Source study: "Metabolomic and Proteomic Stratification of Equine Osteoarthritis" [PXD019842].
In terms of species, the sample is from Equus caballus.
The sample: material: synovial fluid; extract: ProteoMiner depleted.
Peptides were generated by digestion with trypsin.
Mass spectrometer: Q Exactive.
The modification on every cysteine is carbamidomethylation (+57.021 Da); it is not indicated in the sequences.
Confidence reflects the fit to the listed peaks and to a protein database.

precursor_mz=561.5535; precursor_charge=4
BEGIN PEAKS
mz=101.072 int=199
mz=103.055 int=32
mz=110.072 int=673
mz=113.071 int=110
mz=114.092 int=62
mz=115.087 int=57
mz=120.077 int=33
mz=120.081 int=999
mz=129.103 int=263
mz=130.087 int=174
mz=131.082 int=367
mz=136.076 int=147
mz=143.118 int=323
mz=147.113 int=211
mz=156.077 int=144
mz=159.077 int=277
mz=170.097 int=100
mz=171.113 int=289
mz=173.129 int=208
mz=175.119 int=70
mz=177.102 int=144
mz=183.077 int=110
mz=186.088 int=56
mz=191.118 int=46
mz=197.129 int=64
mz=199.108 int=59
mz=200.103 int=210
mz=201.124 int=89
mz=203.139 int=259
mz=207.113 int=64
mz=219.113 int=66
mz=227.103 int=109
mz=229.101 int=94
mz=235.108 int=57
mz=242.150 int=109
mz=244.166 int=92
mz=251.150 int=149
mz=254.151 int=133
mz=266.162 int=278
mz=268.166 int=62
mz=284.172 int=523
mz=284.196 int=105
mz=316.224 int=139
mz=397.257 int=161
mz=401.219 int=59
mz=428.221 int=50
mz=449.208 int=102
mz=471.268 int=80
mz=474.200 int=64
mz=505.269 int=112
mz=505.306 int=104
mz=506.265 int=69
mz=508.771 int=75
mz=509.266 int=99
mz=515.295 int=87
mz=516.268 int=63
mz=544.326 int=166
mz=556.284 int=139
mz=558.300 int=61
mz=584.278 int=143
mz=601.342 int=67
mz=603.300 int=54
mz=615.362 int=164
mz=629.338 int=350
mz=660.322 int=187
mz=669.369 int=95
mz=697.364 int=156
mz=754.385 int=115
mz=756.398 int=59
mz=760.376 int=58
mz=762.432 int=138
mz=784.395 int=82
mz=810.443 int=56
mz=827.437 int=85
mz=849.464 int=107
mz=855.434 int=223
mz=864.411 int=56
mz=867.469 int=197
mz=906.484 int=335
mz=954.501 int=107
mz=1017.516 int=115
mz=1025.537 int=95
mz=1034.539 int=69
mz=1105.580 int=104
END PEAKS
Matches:
1) ASLSRNPELGLAQGSFAFIHK | very high, 99%
Theoretical neutral mass: 2242.1859 Da | Precursor mass error: -0.4 ppm | Matched intensity: 71% | Cleavages seen: 15 of 20 | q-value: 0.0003 | Organism: Equus caballus | Residues the ladder does not order: A1-S2, L3-R5, P7-E8, L9-G10
Ions assigned: 147.113 is y1; 284.172 is y2; 397.257 is y3; 544.326 is y4; 615.362 is y5; 762.432 is y6; 849.464 is y7; 906.484 is y8; 1034.539 is y9; 1105.580 is y10; 159.077 is b2; 515.295 is b5; 629.338 is b6; 855.434 is b8; 428.221 is b8(2+); 1025.537 is b10; 669.369 is b13(2+); 129.103 is y1-18; 130.087 is y1-17; 266.162 is y2-18; 1017.516 is y9-17; 508.771 is y9-18(2+); 509.266 is y9-17(2+); 254.151 is b3-18; 131.082 is a2; 244.166 is a3; 601.342 is a6; 827.437 is a8; 143.118 is internal-LG-28; 171.113 is internal-LG; 173.129 is internal-SL-28; 186.088 is internal-QG; 191.118 is internal-FA-28; 199.108 is internal-PE-28; 200.103 is internal-AQ; 201.124 is internal-SL; 207.113 is internal-SF-28; 219.113 is internal-FA; 227.103 is internal-PE; 235.108 is internal-SF; 242.150 is internal-GLA; 251.150 is internal-IH; 284.196 is internal-LGL; 471.268 is internal-LSRN; 101.072 is imm Q; 110.072 is imm H; 120.081 is imm F